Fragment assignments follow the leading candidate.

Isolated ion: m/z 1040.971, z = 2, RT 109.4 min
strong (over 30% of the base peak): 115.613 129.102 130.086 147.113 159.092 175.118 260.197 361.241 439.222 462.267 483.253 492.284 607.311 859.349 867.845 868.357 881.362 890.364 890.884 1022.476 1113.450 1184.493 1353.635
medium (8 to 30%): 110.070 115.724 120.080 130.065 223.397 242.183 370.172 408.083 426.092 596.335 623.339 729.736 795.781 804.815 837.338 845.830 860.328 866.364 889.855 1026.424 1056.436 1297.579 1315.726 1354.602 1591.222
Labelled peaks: 129.102 (y1-H2O), 130.086 (y1-NH3), 147.113 (y1), 159.092 (imm W), 260.197 (y2), 361.241 (y3), 370.172 (internal PTGN), 483.253 (internal PTGNL), 492.284 (y4), 607.311 (y5), 1026.424 (y8), 1113.450 (y9), 1184.493 (y10), 1297.579 (y11)
Peptide matches: {"WDPTGNLLASC(+57.02)SD(+57.02)DMTLK": "70%"}

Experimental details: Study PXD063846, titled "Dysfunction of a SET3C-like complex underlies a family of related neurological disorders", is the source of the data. The sample under study is from Mus musculus. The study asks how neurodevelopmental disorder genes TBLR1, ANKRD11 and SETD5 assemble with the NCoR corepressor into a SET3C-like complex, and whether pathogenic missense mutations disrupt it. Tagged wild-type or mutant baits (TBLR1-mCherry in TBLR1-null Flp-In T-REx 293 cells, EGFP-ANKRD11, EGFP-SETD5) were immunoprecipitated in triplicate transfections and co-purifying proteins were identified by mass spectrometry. The sample: strain: Flp-In T-REx 293; material: cells; genotype: TBLR1 knockout; treatment: bait: wild-type TBLR1-mCherry. Protease used: trypsin. Fragmentation was carried out by HCD.